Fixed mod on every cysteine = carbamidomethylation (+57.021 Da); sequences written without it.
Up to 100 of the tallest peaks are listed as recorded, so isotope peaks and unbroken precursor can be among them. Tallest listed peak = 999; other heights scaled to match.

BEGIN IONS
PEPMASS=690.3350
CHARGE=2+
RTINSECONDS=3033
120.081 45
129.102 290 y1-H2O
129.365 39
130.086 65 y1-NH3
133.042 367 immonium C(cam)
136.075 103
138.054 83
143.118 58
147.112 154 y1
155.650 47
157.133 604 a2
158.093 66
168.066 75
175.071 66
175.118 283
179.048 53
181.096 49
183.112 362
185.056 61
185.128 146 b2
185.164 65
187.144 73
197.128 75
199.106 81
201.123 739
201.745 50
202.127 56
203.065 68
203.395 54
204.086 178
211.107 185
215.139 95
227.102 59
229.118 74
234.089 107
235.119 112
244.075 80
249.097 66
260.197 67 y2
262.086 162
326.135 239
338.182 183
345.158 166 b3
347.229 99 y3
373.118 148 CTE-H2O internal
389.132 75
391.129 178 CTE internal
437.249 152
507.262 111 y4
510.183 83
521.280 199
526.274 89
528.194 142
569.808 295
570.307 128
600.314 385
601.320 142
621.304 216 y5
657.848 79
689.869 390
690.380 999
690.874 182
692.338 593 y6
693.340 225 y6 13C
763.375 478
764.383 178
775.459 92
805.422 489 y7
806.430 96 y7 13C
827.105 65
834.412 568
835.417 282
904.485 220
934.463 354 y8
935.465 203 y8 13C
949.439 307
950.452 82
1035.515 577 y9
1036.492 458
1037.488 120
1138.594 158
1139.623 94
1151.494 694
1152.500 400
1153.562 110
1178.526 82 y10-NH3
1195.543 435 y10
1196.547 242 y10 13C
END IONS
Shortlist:
1. AICTEIANCSLK | 0.99
Modified residues: only the fixed ones
Share of listed intensity explained: 33%
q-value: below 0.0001
Likely co-fragmented peptide: EVDSDAYYVYR [z=2] - 175.118 [y1], 229.118 [b2], 338.182 [y2], 437.249 [y3], 600.314 [y4], 763.375 [y5], 834.412 [y6], 949.439 [y7], 1151.494 [y9]

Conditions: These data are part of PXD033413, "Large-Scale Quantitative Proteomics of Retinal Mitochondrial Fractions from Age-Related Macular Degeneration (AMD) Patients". The sample was sourced from Homo sapiens. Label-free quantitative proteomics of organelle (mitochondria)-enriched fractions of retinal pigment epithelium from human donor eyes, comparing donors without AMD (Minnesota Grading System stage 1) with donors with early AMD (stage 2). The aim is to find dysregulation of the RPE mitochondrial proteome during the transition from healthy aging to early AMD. Sample details: material: retinal pigment epithelium, organelle-enriched fraction; clinical group: early AMD (Minnesota Grading System stage 2). The proteins underwent trypsin digestion. MS used: Orbitrap Fusion Lumos.